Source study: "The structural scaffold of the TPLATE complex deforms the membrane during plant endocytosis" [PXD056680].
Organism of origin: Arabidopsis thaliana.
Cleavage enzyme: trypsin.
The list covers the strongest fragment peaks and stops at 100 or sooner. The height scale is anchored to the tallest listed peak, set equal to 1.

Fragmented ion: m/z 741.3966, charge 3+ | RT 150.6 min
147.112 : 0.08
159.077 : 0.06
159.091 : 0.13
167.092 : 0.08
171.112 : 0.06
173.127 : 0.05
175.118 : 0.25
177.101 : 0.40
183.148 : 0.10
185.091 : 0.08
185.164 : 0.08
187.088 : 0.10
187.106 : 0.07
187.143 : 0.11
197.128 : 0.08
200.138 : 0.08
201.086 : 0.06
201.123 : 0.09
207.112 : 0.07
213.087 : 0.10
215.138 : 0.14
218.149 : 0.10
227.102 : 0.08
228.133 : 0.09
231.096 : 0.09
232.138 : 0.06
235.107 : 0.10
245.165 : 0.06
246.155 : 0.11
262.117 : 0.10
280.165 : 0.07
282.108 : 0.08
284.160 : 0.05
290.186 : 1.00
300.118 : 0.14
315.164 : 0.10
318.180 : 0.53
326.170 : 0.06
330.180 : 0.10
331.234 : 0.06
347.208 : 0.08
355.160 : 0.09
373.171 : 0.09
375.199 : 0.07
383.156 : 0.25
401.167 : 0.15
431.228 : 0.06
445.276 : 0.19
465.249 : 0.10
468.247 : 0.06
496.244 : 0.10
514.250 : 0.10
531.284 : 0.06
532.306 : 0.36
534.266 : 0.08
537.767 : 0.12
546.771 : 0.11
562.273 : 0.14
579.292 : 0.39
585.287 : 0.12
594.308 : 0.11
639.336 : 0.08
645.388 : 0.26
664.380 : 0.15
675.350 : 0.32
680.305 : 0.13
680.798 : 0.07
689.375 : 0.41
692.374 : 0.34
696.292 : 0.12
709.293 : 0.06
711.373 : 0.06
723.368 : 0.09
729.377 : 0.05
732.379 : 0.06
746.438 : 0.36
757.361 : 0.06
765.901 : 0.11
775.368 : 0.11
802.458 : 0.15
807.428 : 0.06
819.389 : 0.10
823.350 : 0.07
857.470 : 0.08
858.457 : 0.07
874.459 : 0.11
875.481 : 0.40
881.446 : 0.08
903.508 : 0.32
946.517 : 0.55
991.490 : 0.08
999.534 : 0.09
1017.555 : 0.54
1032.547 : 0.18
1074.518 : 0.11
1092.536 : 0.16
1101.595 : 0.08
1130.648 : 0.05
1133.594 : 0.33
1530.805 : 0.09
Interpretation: (cam)-FLFGGLPSDTLAAETISNLAK (prob. 45%) or other (prob. 55%)
Observed mass: 2221.168 Da
Peaks accounted for: y1 147.11; int(GL) 171.11; a1 177.10; int(PS) 185.09; int(TL-CO) 187.14; int(TL-H2O) 197.13; y2-H2O 200.14; int(AE) 201.09; y2-NH3 201.12; int(ET-H2O) 213.09; int(TL) 215.14; y2 218.15; int(NL) 228.13; int(ET) 231.10; int(FGG) 262.12; int(PSD-H2O) 282.11; a2 290.19; int(PSD) 300.12; int(ISN) 315.16; b2 318.18; y3 331.23; int(AAET) 373.17; int(LFGG) 375.20; int(PSDT) 401.17; y4 445.28; b3 465.25; int(PSDTL) 514.25; y5 532.31; b5 579.29; int(PSDTLA) 585.29; y6 645.39; a6 664.38; b6 692.37; y7 746.44; y15(2+) 765.90; y8-H2O 857.47; b8-H2O 858.46; y8 875.48; y9 946.52; b9 991.49; y10 1017.56; b10-H2O 1074.52; b10 1092.54; y11 1130.65; y15 1530.81